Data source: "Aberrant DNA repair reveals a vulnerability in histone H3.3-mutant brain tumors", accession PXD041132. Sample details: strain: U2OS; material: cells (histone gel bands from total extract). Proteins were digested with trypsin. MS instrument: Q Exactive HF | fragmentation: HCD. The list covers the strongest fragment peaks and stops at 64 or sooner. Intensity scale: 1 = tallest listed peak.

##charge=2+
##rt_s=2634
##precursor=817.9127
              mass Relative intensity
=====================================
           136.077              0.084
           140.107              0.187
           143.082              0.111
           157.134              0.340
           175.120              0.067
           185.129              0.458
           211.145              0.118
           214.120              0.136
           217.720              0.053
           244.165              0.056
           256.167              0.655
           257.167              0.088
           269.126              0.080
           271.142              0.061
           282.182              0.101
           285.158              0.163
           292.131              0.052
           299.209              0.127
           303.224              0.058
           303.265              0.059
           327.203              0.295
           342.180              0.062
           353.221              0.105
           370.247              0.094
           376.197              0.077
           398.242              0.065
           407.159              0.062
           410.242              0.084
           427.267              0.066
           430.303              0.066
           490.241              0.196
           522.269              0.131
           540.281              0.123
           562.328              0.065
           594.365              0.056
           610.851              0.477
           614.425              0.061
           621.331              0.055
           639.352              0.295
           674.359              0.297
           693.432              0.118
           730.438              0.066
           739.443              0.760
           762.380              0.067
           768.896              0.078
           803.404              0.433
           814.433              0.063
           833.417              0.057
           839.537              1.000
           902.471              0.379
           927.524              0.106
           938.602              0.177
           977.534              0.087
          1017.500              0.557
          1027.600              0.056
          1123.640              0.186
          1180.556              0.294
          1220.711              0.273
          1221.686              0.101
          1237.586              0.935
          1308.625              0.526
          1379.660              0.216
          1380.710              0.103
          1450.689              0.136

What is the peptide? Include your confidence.
ALAAAGYDVEK[Propionyl]NNSR - strong, 90%

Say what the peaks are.
175.120  y1 +R
376.197  y3 +NS
490.241  y4 +N
674.359  y5 +K[Propionyl]
803.404  y6 +E
902.471  y7 +V
1017.500  y8 +D
1180.556  y9 +Y
1237.586  y10 +G
1308.625  y11 +A
1379.660  y12 +A
1450.689  y13 +A
185.129  b2 +AL
256.167  b3 +A
327.203  b4 +A
398.242  b5 +A
157.134  a2
299.209  a4
370.247  a5
143.082  internal AA
214.120  internal AAA
271.142  internal AAAG
292.131  internal AGY
407.159  internal AGYD
136.077  Y immonium

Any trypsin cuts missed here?
No missed cleavages.

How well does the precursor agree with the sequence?
Referenced to the computed m/z of 817.9103, the error is +3.0 ppm.